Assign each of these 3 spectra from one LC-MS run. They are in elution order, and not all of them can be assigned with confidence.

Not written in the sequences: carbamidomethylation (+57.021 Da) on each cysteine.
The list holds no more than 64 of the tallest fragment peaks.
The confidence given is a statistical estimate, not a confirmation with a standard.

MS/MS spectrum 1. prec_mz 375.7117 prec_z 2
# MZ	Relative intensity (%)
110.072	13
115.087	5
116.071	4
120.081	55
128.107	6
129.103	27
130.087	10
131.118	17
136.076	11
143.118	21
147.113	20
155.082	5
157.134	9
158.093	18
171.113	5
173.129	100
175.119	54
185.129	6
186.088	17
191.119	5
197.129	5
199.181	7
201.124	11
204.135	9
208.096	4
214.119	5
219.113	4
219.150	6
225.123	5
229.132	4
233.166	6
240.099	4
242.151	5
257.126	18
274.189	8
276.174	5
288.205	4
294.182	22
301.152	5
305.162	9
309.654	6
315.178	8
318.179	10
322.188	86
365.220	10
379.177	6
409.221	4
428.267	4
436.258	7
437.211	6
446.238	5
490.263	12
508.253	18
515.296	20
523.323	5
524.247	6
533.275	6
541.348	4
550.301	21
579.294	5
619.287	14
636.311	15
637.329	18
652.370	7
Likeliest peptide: SINAAFK
Estimated probability: 80%
Assigned peaks:
147.113: y1
294.182: y2
365.220: y3
436.258: y4
550.301: y5
201.124: b2
129.103: y1-H2O
130.087: y1-NH3
276.174: y2-H2O
533.275: y5-NH3
173.129: a2
257.126: int. NAA
120.081: imm(F)

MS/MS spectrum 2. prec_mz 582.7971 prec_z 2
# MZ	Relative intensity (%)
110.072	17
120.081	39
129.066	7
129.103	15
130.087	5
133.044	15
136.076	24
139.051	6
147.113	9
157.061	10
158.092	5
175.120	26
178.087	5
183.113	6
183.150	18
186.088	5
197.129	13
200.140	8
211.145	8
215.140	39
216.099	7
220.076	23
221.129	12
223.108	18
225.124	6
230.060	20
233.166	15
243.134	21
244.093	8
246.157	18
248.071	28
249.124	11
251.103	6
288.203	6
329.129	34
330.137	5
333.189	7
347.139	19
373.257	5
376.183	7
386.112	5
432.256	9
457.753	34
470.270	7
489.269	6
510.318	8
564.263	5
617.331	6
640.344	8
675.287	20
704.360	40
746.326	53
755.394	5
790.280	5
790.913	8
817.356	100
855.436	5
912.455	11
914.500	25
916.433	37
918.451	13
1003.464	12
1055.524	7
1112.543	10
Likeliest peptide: YSPLSQINDK
Estimated probability: 85%
Assigned peaks:
147.113: y1
376.183: y3
489.269: y4
617.331: y5
704.360: y6
914.500: y8
457.753: y8^2
251.103: b2
129.103: y1-H2O
130.087: y1-NH3
223.108: a2
136.076: imm(Y)

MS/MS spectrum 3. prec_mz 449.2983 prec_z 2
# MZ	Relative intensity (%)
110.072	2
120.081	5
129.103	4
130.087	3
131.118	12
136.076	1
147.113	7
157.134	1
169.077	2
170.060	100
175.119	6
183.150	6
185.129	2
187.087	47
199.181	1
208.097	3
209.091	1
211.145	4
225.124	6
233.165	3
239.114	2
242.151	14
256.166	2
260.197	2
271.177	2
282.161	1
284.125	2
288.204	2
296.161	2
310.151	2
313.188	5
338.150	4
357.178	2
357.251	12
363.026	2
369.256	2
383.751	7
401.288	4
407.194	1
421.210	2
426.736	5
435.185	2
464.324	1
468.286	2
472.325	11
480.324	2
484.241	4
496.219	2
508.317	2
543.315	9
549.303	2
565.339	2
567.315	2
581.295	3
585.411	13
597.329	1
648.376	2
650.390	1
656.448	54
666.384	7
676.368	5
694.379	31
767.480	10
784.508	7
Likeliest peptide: LQALALLR
Estimated probability: 99%
Assigned peaks:
175.119: y1
288.204: y2
401.288: y3
472.325: y4
585.411: y5
656.448: y6
784.508: y7
242.151: b2
313.188: b3
271.177: y2-NH3
767.480: y7-NH3
225.124: b2-NH3
296.161: b3-NH3
256.166: int. ALA

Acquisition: The peptides result from digestion with trypsin. Data were collected with HCD fragmentation on Orbitrap Fusion Lumos.